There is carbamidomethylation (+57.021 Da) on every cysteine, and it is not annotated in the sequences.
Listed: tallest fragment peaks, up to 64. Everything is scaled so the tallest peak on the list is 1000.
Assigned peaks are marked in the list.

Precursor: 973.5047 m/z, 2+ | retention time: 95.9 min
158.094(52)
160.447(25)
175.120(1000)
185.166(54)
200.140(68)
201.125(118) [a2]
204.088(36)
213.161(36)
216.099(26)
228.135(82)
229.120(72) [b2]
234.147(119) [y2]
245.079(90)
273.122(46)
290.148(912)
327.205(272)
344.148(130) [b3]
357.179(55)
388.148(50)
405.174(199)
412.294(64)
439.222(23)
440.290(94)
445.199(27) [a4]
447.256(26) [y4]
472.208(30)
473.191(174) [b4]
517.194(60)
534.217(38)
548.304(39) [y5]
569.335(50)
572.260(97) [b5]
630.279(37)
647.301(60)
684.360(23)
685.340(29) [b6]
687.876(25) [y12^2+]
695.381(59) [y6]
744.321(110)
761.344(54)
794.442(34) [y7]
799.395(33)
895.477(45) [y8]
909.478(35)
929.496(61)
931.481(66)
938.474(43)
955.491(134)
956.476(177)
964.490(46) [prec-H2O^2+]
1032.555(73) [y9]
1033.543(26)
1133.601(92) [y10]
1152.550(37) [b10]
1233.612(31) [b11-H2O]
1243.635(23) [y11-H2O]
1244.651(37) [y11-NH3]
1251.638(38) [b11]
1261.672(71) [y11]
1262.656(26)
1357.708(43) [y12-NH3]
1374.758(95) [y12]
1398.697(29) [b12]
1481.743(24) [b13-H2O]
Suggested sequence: DIDEVLQTHTVFTNVSK
Match confidence: 0.99
Chemical formula: C85H136N22O30
Theoretical neutral mass: 1944.9793 Da
Explained intensity: 28%
Cleavages seen: 13 of 16
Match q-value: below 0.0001
Organism: Bombyx mori
Observed mass: 1944.995 Da

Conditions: Species: Bombyx mori. Sample details: material: whole animal; time: egg, freshly laid (white); stage: egg. Digestion was done with trypsin. Fragmentation by HCD; spectra measured on Orbitrap Exploris 480.